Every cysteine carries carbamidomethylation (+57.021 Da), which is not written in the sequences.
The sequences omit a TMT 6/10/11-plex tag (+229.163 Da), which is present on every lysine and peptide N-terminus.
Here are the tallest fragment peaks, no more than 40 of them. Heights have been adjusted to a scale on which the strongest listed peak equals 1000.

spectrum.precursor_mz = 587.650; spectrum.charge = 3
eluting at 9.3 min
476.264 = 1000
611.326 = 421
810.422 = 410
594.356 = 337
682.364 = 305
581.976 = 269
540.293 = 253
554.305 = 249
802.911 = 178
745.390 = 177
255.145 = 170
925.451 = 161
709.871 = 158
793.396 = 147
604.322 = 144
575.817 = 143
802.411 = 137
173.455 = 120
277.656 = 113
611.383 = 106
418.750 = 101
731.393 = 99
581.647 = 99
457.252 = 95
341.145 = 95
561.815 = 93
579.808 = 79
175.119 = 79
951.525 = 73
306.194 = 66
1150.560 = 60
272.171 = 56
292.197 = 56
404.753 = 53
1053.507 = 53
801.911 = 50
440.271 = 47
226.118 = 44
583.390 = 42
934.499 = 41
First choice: RGPAPQDQAGPGGAPR [secure, 99%]
Calculated monoisotopic mass: 1759.9281 Da
Cleavages seen: 11 of 15
Protein match: Putative lipid scramblase CLPTM1 (CLPTM1, O96005)
Protein positions: 75-90
Taxon: Homo sapiens
Observed mass: 1759.928 Da
Order taken from the database: R1-A4
Explained peaks: 175.119 y1, 272.171 y2, 457.252 y5, 554.305 y6, 277.656 y6²⁺, 611.326 y7, 682.364 y8, 810.422 y9, 925.451 y10, 1053.507 y11, 1150.560 y12, 611.383 b4, 306.194 b4²⁺, 418.750 b6²⁺, 951.525 b7, 476.264 b7²⁺, 540.293 b8²⁺, 575.817 b9²⁺, 604.322 b10²⁺, 709.871 b13²⁺, 745.390 b14²⁺, 255.145 y2-NH3, 793.396 y9-NH3, 594.356 b4-NH3, 934.499 b7-NH3, 583.390 a4, 581.647 prec-H2O³⁺, 581.976 prec-NH3³⁺, 226.118 internal PQ, 341.145 internal PQD

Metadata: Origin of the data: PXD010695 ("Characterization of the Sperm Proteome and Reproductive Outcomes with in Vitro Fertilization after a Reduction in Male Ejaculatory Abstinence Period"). Sample from Homo sapiens. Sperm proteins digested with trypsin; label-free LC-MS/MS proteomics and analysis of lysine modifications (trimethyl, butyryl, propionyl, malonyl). Conditions of this sample: material: sperm from semen; clinical group: normal. The peptides result from digestion with trypsin. Instrument used: Orbitrap Fusion. Fragmentation used: HCD.